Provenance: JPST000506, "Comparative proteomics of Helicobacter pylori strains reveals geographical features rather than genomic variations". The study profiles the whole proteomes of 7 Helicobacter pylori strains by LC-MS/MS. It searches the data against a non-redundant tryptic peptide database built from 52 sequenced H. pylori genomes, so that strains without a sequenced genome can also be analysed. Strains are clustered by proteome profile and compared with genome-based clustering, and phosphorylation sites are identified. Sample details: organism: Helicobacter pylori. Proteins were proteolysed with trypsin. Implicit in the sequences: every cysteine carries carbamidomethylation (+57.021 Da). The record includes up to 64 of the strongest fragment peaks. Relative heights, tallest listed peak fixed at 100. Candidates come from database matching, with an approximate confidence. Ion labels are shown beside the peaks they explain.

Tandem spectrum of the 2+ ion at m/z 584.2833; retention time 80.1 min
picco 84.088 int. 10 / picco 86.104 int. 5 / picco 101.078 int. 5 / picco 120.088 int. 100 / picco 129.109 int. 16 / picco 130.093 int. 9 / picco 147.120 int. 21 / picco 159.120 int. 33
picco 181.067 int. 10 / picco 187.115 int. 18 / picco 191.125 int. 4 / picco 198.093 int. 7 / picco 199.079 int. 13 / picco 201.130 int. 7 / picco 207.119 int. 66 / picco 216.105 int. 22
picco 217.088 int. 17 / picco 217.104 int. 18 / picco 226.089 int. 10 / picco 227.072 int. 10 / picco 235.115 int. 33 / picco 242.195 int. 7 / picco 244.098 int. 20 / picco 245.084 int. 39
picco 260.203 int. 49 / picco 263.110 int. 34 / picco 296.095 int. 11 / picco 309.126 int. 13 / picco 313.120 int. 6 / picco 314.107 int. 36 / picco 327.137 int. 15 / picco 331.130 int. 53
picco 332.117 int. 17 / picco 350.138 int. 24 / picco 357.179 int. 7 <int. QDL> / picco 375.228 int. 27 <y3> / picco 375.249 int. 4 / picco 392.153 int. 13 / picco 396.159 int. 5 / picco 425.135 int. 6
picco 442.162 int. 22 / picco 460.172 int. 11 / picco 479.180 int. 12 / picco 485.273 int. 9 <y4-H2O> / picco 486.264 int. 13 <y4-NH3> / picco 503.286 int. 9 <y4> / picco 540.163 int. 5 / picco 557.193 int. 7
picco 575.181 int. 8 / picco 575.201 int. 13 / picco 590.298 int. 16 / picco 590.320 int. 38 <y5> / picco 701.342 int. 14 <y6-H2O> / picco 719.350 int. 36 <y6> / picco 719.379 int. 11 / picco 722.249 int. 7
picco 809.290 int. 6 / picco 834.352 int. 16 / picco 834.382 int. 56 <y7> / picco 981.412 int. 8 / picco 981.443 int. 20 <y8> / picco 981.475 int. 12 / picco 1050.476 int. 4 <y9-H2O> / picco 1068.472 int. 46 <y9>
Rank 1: VSFDESQDLK
Est. probability: 99%
Next best: nothing close
Chemical formula: C50H78N12O20 | Monoisotopic mass: 1166.5455 Da | Error: +5.6 ppm | Share of listed intensity explained: 23% | Cleavages seen: 7 of 9 | Measured neutral mass: 1166.552 Da | Residues the ladder does not order: D8-K10